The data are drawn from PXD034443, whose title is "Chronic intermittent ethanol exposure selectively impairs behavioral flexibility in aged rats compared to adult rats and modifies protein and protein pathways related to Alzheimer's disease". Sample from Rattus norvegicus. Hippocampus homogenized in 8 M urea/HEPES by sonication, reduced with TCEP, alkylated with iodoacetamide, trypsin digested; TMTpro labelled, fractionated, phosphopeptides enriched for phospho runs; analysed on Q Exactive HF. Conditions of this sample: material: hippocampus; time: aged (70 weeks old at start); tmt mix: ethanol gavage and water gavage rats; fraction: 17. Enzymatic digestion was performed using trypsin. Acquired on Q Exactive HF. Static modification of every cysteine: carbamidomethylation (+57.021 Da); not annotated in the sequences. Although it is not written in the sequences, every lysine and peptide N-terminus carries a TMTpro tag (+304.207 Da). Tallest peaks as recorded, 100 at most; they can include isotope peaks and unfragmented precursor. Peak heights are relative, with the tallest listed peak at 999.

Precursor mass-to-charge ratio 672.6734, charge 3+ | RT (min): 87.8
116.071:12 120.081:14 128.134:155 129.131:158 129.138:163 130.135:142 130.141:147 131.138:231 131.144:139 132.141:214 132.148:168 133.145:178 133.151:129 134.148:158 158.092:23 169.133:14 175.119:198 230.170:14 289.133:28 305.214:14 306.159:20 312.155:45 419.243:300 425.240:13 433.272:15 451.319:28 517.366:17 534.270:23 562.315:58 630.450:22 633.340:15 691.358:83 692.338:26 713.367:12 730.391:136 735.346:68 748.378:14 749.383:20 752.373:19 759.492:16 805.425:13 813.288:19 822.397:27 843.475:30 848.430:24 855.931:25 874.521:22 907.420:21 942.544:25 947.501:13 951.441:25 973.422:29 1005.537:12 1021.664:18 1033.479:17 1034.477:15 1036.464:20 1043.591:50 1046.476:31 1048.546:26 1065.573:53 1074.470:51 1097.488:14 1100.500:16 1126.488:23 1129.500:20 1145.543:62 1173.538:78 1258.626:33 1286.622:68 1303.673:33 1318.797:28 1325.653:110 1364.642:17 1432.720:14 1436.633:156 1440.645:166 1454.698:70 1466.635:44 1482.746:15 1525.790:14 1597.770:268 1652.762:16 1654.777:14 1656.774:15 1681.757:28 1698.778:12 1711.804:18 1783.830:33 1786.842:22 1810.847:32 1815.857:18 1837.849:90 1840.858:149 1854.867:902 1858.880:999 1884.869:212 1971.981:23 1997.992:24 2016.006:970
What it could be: {"GAEEMETVIPVDIMR and a sodium ion in place of a proton (+21.982 Da), position not fixed by the fragments": 0.90}
From protein: Parkinson disease protein 7 homolog (Park7, O88767)
Location: 13-27
Organism: Rattus norvegicus
Observed mass: 2014.998 Da
Marked peaks: y1 at 175.119 | y2 at 306.159 | y3 at 419.243 | y4 at 534.270 | y5 at 633.340 | y6 at 730.391 | y7 at 843.475 | y8 at 942.544 | y9 at 1043.591 | y11 at 1325.653 | y12 at 1454.698 | y14 at 1654.777 | b2 at 433.272 | b3 at 562.315 | b4 at 691.358 | b5 at 822.397 | b6 at 973.422 | b7 at 1074.470 | b8 at 1173.538 | b9 at 1286.622 | b11 at 1482.746 | b12 at 1597.770 | y1-NH3 at 158.092 | y2-NH3 at 289.133 | y6-NH3 at 713.367 | a7 at 1046.476 | a8 at 1145.543 | a9 at 1258.626 | precursor at 2016.006 | internal-PVD at 312.155 | internal-IPVD at 425.240 | tag ion at 305.214 | tag reporter at 128.134 | tag reporter at 129.131 | tag reporter at 129.138 | tag reporter at 130.135 | tag reporter at 130.141 | tag reporter at 131.138 | tag reporter at 131.144 | tag reporter at 132.141 | tag reporter at 132.148 | tag reporter at 133.145 | tag reporter at 133.151 | tag reporter at 134.148